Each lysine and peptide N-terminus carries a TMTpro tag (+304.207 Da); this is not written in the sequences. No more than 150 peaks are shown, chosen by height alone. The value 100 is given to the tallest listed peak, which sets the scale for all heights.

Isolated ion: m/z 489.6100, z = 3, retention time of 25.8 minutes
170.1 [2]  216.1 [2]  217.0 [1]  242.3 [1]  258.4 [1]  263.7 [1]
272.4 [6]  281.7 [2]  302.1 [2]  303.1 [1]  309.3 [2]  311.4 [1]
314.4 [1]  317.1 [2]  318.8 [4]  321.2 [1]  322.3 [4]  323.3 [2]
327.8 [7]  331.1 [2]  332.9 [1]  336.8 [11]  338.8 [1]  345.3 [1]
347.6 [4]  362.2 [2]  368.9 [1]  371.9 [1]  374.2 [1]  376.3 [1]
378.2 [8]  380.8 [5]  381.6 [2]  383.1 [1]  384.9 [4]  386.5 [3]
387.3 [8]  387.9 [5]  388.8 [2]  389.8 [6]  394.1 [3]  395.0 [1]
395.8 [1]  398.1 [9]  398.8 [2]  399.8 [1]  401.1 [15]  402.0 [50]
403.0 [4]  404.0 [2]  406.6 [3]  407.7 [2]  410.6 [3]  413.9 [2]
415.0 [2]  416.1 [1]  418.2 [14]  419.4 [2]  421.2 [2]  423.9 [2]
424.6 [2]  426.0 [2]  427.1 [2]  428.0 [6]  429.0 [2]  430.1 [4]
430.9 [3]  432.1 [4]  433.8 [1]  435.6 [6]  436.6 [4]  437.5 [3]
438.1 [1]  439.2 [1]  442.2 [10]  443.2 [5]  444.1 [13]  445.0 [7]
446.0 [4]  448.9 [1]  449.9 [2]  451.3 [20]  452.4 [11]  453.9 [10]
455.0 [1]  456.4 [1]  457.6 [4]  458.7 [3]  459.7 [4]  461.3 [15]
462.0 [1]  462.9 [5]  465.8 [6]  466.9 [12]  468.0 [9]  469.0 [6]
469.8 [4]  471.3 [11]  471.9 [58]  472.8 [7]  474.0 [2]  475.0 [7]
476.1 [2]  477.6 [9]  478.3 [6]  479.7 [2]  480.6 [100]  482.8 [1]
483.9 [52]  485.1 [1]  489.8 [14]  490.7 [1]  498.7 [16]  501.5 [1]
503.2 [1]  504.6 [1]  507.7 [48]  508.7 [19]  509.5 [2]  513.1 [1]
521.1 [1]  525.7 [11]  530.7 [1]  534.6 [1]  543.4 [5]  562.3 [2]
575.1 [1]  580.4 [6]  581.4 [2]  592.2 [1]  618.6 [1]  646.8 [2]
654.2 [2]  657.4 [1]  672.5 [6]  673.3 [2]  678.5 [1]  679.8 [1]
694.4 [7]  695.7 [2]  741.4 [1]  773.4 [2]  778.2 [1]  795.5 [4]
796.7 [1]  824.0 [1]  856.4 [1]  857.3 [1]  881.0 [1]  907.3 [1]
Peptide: HTETNEK
How sure: 0.95
Chemical formula: C50[13C]14H105N13[15N]4O21
Calculated monoisotopic mass: 1465.8022 Da
Precursor mass error: +4.1 ppm
Explained intensity: 19%
Bond coverage: 6 of 6
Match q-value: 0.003
Residues the ladder does not order: none
Interpreted peaks: y1 451.3 | y2 580.4 | y3 694.4 | y4 795.5 | y4 2+ 398.1 | b1 442.2 | b2 543.4 | b3 672.5 | b3 2+ 336.8 | b5 2+ 444.1 | y5-H2O 2+ 453.9 | b4-H2O 2+ 378.2 | precursor-H2O 3+ 483.9 | y2 isotope 581.4 | b3 isotope 673.3 | y4 isotope 796.7

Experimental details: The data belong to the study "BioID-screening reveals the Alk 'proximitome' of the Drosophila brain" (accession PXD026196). Sampled organism(s): Drosophila melanogaster. Sample conditions: material: larval brain; extract: streptavidin pull-down of biotinylated proteins. The enzyme used for digestion was trypsin. Precursors were fragmented using CID; instrument: Orbitrap Fusion Lumos. Expect fragment mass errors of up to 0.5 m/z.